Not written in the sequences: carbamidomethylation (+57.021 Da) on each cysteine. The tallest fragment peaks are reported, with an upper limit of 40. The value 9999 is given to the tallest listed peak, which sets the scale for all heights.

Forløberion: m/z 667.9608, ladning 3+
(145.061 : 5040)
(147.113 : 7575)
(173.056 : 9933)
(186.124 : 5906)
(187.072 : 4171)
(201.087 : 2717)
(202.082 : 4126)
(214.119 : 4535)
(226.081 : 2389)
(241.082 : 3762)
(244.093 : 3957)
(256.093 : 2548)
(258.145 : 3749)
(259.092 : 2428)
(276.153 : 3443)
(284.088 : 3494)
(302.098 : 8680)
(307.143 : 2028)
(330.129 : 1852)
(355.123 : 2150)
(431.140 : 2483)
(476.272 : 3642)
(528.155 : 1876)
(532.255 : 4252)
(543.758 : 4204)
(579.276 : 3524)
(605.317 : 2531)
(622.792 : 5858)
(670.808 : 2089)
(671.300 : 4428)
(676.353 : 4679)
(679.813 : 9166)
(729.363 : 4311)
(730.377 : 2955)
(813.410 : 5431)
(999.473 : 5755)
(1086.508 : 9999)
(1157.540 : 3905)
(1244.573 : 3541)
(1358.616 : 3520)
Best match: DGEENVNSASGEHAESLEK
Estimated confidence: high
PTMs: none | Mass error: +2.3 ppm | Explained intensity: 88% | Bond coverage: 14 of 18 | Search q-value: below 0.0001 | Order not shown by the fragments: D1-G2, N5-V6, G11-E12, S16-L17
Fragment ions: a2 at 145.061, y1 at 147.113, b2 at 173.056, internal-NV-28 at 186.124, internal-GE at 187.072, internal-AE at 201.087, internal-NS at 202.082, internal-NV at 214.119, internal-EN-18 at 226.081, internal-EE-18 at 241.082, internal-EN at 244.093, y2-18 at 258.145, internal-EE at 259.092, y2 at 276.153, b3-18 at 284.088, b3 at 302.098, b4 at 431.140, y4 at 476.272, b5-17 at 528.155, y10^2 at 543.758, y11^2 at 579.276, y5 at 605.317, y12^2 at 622.792, y13-18^2 at 670.808, y13-17^2 at 671.300, y6 at 676.353, y13^2 at 679.813, y7 at 813.410, y9 at 999.473, y10 at 1086.508, y11 at 1157.540, y12 at 1244.573, y13 at 1358.616

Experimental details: The analysed material came from Echinococcus multilocularis. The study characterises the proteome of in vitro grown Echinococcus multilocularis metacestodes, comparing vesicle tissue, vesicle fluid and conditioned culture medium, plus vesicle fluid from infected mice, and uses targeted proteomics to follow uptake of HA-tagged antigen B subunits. Experimental condition: material: metacestode vesicle tissue; method: nanoLC C18, Q Exactive, data-dependent label-free. Cleavage enzyme: trypsin. MS/MS fragmentation: HCD.